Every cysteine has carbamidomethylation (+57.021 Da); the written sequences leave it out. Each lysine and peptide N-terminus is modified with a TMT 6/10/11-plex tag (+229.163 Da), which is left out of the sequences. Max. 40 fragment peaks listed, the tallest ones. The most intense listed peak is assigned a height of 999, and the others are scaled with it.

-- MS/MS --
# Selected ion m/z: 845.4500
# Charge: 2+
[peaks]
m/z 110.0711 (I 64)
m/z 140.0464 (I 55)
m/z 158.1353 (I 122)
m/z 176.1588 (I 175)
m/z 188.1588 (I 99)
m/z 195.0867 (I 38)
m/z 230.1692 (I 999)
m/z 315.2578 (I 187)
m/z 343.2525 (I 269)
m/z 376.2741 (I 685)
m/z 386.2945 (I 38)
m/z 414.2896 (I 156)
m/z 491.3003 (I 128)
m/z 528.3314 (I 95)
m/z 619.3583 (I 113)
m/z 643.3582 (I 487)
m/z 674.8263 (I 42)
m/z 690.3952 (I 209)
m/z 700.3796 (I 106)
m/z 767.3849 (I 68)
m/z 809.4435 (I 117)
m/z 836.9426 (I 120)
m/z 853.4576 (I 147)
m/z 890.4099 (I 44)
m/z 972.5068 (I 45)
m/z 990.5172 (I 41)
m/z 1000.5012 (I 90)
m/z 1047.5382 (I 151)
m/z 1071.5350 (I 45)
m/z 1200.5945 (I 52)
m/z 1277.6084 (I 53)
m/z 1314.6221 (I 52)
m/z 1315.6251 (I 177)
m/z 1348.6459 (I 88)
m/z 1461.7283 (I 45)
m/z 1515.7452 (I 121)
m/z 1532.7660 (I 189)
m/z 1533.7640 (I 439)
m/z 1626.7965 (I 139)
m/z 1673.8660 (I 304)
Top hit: LANDGHYAQDK (confidence 0.99)
PTMs: only the fixed ones | Molecular formula: C68[13C]8H118N18[15N]2O23 | Calculated monoisotopic mass: 1688.8888 Da | Error: -2.0 ppm | Intensity explained: 65% | Bond coverage: 10 of 10 | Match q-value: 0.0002 | Protein: Spectrin beta chain (NEMVEDRAFT_v1g165235, A7S1C0) | Location: 1215-1225 | Organism: Nematostella vectensis | Order taken from the database: none
Identified fragments: 376.27 y(1); 491.30 y(2); 619.36 y(3); 690.40 y(4); 853.46 y(5); 990.52 y(6); 1047.54 y(7); 343.25 b(1); 414.29 b(2); 528.33 b(3); 643.36 b(4); 700.38 b(5); 1000.50 b(7); 1071.54 b(8); 1314.62 b(10); 972.51 y(6)-H2O; 315.26 a(1); 386.29 a(2); 836.94 p-NH3++; 195.09 int. GH; 110.07 H immonium; 230.17 cleaved tag

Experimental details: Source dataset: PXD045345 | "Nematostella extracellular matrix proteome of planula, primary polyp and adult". Species: Nematostella vectensis. Cleavage enzyme: trypsin. These spectra were measured on Q Exactive.